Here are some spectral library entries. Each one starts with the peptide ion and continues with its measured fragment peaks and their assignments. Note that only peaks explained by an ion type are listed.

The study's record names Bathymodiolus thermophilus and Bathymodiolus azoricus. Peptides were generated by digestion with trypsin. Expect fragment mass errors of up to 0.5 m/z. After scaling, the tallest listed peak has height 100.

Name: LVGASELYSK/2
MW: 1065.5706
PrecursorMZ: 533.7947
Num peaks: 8
185.15 9 a2
213.24 12 b2
313.27 3 a4
341.25 3 b4
726.45 13 y6
797.50 3 y7
854.41 100 y8
855.48 9 y8+i
Probability correct: 0.99

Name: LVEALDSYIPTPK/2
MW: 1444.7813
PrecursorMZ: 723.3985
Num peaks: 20
244.30 4 y2
442.37 47 y4
526.31 10 b5
555.48 17 y5
641.14 8 b6
701.45 5 y6-17
710.45 17 b7-18
714.59 21 precursor-18^2
805.41 9 y7
873.39 11 b8-18
891.27 21 b8
902.39 5 y8-18
920.51 29 y8
921.47 4 y8+i
986.35 14 b9-18
1004.35 100 b9
1033.52 5 y9
1104.55 6 y10
1202.48 9 b11
1233.59 7 y11
Probability correct: 0.99

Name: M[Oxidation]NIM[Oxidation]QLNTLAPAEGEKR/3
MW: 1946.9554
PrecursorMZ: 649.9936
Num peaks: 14
303.25 10 y2
375.25 16 b3
429.36 8 y8^2
504.33 7 b4-18
522.24 11 b4
593.30 12 y11^2
632.38 49 b5-18
633.33 9 b5-18+i
714.21 21 y13^2
786.49 43 y7
787.67 100 y14^2
844.20 38 y15^2
857.51 11 y8
901.39 10 y16^2
Probability correct: 0.99

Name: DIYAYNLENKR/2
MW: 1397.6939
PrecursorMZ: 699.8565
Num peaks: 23
229.11 5 b2
392.20 9 b3
417.35 9 y3
463.35 10 b4
468.89 6 y7^2
504.37 16 y8^2
546.44 18 y4
586.06 100 y9^2
642.59 37 y10^2
659.44 17 y5
660.52 4 y5+i
690.76 41 precursor-18^2
756.51 7 y6-17
773.45 42 y6
774.47 8 y6+i
853.38 5 b7
936.57 35 y7
937.54 23 y7+i
990.48 5 y8-17
1007.53 29 y8
1008.60 11 y8+i
1170.57 11 y9
1171.69 7 y9+i
Probability correct: 0.99

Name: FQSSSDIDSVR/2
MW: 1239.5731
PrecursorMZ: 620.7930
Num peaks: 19
276.13 17 b2
361.26 9 y3
362.28 2 y3+i
363.26 3 b3
432.23 2 b4-18
458.26 2 y4-18
476.37 6 y4
519.19 8 b5-18
547.39 3 y10^2
589.41 5 y5
611.86 100 precursor-18^2
652.32 2 b6
704.42 6 y6
747.40 3 b7-18
791.48 6 y7
878.47 14 y8
947.53 6 y9-18
965.48 94 y9
966.53 9 y9+i
Probability correct: 0.99

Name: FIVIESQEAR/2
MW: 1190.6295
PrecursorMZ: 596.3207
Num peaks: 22
233.22 14 a2
246.22 13 y2
261.16 31 b2
360.14 21 b3
375.28 10 y3
445.28 10 a4
466.33 13 y8^2
473.29 11 b4
503.31 20 y4
572.32 5 y5-18
573.24 6 y5-17
587.51 45 precursor-18^2
590.46 41 y5
719.36 65 y6
720.32 6 y6+i
817.42 5 b7
832.49 74 y7
833.49 8 y7+i
931.46 100 y8
932.46 6 y8+i
946.49 13 b8
1017.32 15 b9
Probability correct: 0.99